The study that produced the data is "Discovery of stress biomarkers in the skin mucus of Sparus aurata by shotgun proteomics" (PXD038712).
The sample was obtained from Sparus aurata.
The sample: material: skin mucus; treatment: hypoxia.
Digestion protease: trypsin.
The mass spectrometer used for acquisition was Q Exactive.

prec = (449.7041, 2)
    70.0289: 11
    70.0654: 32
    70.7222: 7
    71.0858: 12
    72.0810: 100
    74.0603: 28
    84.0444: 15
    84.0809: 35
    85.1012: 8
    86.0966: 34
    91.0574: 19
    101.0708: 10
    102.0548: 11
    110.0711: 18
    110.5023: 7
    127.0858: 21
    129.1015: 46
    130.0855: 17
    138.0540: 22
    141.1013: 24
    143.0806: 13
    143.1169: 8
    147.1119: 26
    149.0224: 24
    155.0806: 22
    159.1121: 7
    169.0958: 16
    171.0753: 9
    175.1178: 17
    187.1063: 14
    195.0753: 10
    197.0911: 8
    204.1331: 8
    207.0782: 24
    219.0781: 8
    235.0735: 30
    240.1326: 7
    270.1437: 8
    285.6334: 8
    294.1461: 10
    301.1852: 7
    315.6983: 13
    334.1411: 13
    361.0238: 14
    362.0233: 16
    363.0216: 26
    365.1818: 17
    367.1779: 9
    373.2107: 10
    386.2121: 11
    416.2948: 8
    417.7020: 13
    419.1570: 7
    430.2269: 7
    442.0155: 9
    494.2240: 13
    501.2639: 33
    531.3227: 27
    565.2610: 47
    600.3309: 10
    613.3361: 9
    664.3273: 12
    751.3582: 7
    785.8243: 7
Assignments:
immonium V: 72.0810
immonium E-H2O: 84.0444
immonium K-NH3: 84.0809
immonium E: 102.0548
y1-H2O: 129.1015
y1-NH3: 130.0855
y1: 147.1119
b2-CH4SO: 171.0753
a2: 207.0782
b2: 235.0735
b3-CH4SO: 270.1437
y2: 294.1461
y3-CH4SO: 301.1852
b3: 334.1411
y3: 365.1818
y7-H2O++: 367.1779
p-CH4SO++: 417.7020
internal AEAM(ox): 419.1570
y4-CH4SO: 430.2269
y4: 494.2240
y5-CH4SO: 501.2639
y5: 565.2610
y6-CH4SO: 600.3309
y6: 664.3273
y7: 751.3582
Shortlist: {"M(ox)SVAEAM(ox)K": 0.99}
PTMs: oxidation on M1 and oxidation on M7 | Formula: C35H63N9O14S2 | Precursor mass error: +0.1 ppm | Matched intensity: 48% | Cleavages seen: 7 of 7 | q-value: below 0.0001 | Source protein: Desmoplakin b (LOC115591463, A0A671W225) | Residues: 4511-4518 | Species: Sparus aurata | Order taken from the database: none